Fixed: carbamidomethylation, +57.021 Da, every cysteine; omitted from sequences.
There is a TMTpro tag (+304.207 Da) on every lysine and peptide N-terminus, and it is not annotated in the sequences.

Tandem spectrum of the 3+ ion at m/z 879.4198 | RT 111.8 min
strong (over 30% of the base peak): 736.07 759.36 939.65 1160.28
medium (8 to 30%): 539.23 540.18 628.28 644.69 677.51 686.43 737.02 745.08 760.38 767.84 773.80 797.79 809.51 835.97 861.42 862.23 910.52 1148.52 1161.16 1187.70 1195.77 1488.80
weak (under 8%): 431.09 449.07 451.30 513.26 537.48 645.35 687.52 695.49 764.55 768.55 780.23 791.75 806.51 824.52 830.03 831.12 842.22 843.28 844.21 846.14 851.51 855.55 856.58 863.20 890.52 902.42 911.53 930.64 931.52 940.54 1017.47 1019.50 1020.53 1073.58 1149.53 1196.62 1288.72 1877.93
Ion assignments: 759.36 is y7; 890.52 is y8 +M; 1019.50 is y9 +E; 1148.52 is y10 +E; 910.52 is b5; 1073.58 is b6 +Y; 1187.70 is b7 +N; 1288.72 is b8 +T; 1488.80 is b10 +TV; 745.08 is b10(2+); 809.51 is b11(2+) +E; 1877.93 is b13 +EM; 939.65 is b13(2+); 1160.28 is b17(2+); 1195.77 is b18(2+) +A; 513.26 is y5-18; 736.07 is b10-18(2+); 930.64 is b13-18(2+); 760.38 is y7 13C; 911.53 is b5 13C; 1149.53 is y10 13C
Putative peptide: DIETFYNTTVEEMPMNVADL, probability 90%
Mods: only the fixed ones
Formula: C109[13C]7H179N23[15N]2O40S2
Theoretical neutral mass: 2635.2358 Da
Intensity explained: 53%
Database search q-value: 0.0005
Measured neutral mass: 2635.238 Da
Stretches of unproven order: D1-F5, T9-V10, P14-V17, D19-L20

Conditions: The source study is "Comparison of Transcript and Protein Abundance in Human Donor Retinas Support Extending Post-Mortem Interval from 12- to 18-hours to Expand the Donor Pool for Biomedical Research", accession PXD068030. The sample under study is from Homo sapiens. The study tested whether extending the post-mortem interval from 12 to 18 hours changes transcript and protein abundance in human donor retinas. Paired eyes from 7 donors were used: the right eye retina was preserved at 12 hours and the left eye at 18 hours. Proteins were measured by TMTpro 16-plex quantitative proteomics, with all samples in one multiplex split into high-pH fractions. Protein cleavage by trypsin. Instrument: Orbitrap Eclipse; fragmentation: CID. MS2 resolution: low (0.5 m/z tolerance).